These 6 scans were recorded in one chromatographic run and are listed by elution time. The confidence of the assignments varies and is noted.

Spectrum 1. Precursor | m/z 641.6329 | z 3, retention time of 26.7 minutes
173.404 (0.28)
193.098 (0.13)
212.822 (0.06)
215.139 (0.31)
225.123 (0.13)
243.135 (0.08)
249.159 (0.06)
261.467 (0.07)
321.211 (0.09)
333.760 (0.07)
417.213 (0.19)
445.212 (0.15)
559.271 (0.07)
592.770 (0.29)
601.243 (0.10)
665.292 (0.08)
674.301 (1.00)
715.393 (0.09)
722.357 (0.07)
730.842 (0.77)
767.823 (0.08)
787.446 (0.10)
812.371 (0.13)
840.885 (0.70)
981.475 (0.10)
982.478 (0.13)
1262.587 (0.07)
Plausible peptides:
* ELGYLYC(+57.02)GDHGAGHFVK	good
Identified fragments: 215.139 is a2, 225.123 is b2-H2O, 243.135 is b2, 445.212 is b4-H2O, 592.770 is y11 2+, 665.292 is y12-H2O 2+, 674.301 is y12 2+, 715.393 is y7, 730.842 is y13 2+, 812.371 is y14 2+, 840.885 is y15 2+

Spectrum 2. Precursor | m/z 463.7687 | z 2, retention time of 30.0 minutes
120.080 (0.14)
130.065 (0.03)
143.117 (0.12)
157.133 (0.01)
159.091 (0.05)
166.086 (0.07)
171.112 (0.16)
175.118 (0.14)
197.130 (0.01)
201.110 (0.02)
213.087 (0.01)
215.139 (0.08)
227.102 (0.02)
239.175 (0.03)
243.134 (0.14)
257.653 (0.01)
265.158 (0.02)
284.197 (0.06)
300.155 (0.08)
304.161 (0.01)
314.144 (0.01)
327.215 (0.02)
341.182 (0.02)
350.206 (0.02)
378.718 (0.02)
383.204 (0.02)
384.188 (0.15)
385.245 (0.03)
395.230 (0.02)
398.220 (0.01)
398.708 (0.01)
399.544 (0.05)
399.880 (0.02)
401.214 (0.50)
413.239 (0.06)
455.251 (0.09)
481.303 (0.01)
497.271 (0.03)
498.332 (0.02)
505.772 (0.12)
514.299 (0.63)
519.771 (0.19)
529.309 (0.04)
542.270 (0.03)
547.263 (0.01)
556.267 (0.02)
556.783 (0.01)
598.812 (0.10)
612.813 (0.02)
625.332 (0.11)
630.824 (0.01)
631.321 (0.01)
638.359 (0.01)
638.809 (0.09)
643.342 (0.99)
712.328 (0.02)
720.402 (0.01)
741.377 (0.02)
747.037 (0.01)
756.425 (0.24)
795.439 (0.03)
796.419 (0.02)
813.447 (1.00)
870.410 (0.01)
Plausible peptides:
* LGIELPER	firm
Identified fragments: 143.117 is a2, 171.112 is b2, 175.118 is y1, 215.139 is internal-IE-CO, 227.102 is internal-PE, 243.134 is internal-IE, 257.653 is y4 2+, 284.197 is b3, 300.155 is internal-GIE, 304.161 is y2, 378.718 is y6 2+, 383.204 is y3-H2O, 384.188 is y3-NH3, 385.245 is a4, 395.230 is b4-H2O, 398.220 is y7-H2O 2+, 401.214 is y3, 413.239 is b4, 455.251 is precursor-NH3 2+, 497.271 is y4-NH3, 514.299 is y4, 625.332 is y5-H2O, 643.342 is y5, 756.425 is y6, 795.439 is y7-H2O, 796.419 is y7-NH3, 813.447 is y7

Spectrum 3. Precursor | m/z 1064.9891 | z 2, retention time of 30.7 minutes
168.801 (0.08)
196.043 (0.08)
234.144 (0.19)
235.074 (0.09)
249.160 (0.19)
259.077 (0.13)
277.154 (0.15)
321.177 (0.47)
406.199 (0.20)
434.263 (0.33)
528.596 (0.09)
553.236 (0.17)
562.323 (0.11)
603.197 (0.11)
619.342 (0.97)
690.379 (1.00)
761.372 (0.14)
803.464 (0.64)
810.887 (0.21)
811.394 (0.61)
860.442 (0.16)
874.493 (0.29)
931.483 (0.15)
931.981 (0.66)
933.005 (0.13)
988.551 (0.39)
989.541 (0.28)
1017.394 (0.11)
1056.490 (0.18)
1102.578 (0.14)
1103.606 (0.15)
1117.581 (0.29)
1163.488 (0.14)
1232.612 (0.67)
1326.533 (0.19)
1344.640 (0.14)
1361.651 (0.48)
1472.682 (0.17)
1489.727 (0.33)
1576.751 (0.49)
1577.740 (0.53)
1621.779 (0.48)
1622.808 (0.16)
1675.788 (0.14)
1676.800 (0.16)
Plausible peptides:
* YLEM(+15.99)SQQ(+0.98)DENALAGQLSSK	firm
Identified fragments: 234.144 is y2, 235.074 is internal-M(+15.99)S, 249.160 is a2, 277.154 is b2, 321.177 is y3, 406.199 is b3, 434.263 is y4, 553.236 is b4, 562.323 is y5, 619.342 is y6, 690.379 is y7, 803.464 is y8, 874.493 is y9, 988.551 is y10, 1056.490 is precursor-NH3 2+, 1117.581 is y11, 1232.612 is y12, 1326.533 is b11, 1344.640 is y13-NH3, 1361.651 is y13, 1472.682 is y14-NH3, 1489.727 is y14, 1576.751 is y15

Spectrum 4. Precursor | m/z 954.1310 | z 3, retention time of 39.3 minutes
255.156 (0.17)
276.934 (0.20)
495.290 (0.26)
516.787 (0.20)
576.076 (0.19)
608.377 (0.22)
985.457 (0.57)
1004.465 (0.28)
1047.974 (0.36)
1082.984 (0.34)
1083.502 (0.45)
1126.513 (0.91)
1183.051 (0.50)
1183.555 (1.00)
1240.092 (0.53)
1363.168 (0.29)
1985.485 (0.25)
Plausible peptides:
* GPVQLISASGGTDVC(+57.02)TAFLGSSPM(+15.99)HPTR at M+1	tentative
Identified fragments: 495.290 is b5, 608.377 is b6, 985.457 is y9, 1082.984 is y21 2+, 1126.513 is y22 2+, 1183.051 is y23 2+, 1183.555 is y23 2+ iso1

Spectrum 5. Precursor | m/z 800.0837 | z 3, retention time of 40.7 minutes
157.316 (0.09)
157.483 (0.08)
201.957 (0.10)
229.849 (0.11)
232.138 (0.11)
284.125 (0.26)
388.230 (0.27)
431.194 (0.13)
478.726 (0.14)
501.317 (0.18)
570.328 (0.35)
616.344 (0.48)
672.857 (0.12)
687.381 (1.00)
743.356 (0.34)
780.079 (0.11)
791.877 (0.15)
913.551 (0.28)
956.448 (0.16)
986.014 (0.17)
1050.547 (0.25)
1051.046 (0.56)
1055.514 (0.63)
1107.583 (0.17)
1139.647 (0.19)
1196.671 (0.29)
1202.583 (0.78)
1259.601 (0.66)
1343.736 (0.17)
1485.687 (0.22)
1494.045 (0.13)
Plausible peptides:
* ANIEENREVFGPEILADLGVGR	firm
Identified fragments: 232.138 is y2, 284.125 is internal-GPE, 388.230 is y4, 431.194 is internal-FGPE, 478.726 is b8 2+, 501.317 is y5, 570.328 is y11 2+, 616.344 is y6, 687.381 is y7, 743.356 is b13 2+, 913.551 is y9, 956.448 is b8, 986.014 is y18 2+, 1050.547 is y19 2+, 1051.046 is y19 2+ iso1, 1055.514 is b9, 1139.647 is y11, 1196.671 is y12, 1202.583 is b10, 1259.601 is b11, 1343.736 is y13, 1485.687 is b13

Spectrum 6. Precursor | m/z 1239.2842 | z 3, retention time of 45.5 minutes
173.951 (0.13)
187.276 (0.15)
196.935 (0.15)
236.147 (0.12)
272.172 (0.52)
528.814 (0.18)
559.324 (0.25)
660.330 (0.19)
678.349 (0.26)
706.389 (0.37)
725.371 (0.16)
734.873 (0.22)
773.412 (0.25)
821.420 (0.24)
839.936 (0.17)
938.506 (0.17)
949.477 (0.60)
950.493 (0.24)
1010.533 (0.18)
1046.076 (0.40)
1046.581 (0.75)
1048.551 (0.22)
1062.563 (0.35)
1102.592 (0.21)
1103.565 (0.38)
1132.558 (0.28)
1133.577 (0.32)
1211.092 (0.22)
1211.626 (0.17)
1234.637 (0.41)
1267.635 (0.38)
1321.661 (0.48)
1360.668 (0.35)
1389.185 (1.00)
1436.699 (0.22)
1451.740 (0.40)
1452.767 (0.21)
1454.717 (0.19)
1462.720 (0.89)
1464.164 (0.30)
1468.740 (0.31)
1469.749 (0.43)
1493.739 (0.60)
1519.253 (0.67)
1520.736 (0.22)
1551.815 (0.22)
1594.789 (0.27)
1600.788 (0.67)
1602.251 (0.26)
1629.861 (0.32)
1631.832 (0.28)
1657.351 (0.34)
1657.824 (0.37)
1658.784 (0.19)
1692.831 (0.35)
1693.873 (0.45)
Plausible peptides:
* GSSVALYLFGWNRPAEGLTTTGDSTAIQDFSSIPR at M+1	firm
Identified fragments: 272.172 is y2, 559.324 is y5, 660.330 is b7-H2O, 678.349 is b7, 706.389 is y6, 773.412 is b8-H2O, 821.420 is y7, 938.506 is b9, 949.477 is y8, 1010.533 is b19 2+, 1062.563 is y9, 1132.558 is y22 2+, 1133.577 is y10, 1234.637 is y11, 1267.635 is y24 2+, 1321.661 is y12, 1360.668 is y25 2+, 1389.185 is y26 2+, 1436.699 is y13, 1451.740 is b13, 1462.720 is y27 2+, 1493.739 is y14, 1519.253 is y28 2+, 1594.789 is y15, 1600.788 is y29 2+, 1657.351 is y30 2+, 1692.831 is y31 2+

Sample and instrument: Organism: Ferrimicrobium acidiphilum DSM 19497. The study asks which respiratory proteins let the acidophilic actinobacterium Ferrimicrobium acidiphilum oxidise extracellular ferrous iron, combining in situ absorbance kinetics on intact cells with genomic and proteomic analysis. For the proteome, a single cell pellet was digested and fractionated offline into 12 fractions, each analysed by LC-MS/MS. Recorded for this sample: strain: DSM 19497; material: cells. The proteins underwent trypsin digestion. Recorded with HCD fragmentation (instrument: Orbitrap Fusion).